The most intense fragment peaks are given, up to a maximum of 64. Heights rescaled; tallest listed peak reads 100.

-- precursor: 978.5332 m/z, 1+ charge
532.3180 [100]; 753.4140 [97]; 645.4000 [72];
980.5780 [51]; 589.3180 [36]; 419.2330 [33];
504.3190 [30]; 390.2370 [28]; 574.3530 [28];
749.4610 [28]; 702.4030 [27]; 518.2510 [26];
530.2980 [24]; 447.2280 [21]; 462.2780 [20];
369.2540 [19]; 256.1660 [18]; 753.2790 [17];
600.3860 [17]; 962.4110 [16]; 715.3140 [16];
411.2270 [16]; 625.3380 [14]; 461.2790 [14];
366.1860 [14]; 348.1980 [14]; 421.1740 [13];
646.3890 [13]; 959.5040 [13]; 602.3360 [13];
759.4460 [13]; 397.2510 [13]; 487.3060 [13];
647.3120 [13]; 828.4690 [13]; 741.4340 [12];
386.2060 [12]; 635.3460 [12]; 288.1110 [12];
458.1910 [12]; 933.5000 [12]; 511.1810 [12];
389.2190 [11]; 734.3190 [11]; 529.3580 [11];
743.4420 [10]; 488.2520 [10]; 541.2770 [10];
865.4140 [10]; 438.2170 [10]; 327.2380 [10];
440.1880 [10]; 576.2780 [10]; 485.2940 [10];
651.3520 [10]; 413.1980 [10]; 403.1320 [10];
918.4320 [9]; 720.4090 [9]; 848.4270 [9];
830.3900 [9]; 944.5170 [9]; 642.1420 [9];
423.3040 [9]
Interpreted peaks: 447.2280 (y5); 518.2510 (y6); 589.3180 (y7); 390.2370 (b3); 461.2790 (b4); 532.3180 (b5); 645.4000 (b6); 702.4030 (b7); 759.4460 (b8); 741.4340 (b8-H2O); 504.3190 (a5); 256.1660 (int(LAA)); 369.2540 (int(LLAA))
Ranking:
1. YLLAALGGNS [0.99]
Formula: C44H71N11O14 | Calculated monoisotopic mass: 977.5182 Da | Precursor mass error: +7.9 ppm | Bond coverage: 6 of 9 | Source protein: Large ribosomal subunit protein P2 (RPLP2, P05387) | Protein positions: 7-16 | Protein's organism: Homo sapiens | Precursor neutral mass: 977.526 Da

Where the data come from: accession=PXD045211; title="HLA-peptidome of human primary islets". Taxon: Homo sapiens. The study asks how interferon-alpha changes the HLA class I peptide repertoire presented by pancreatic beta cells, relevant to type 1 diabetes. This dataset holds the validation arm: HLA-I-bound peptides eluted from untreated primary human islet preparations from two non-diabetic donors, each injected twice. Sample conditions: material: pancreatic islets; clinical group: non-diabetic donor; treatment: none (untreated); extract: HLA class I-bound peptides (W6/32 immunoprecipitation). Enzyme: none (no digestion step). Spectrometer: timsTOF SCP.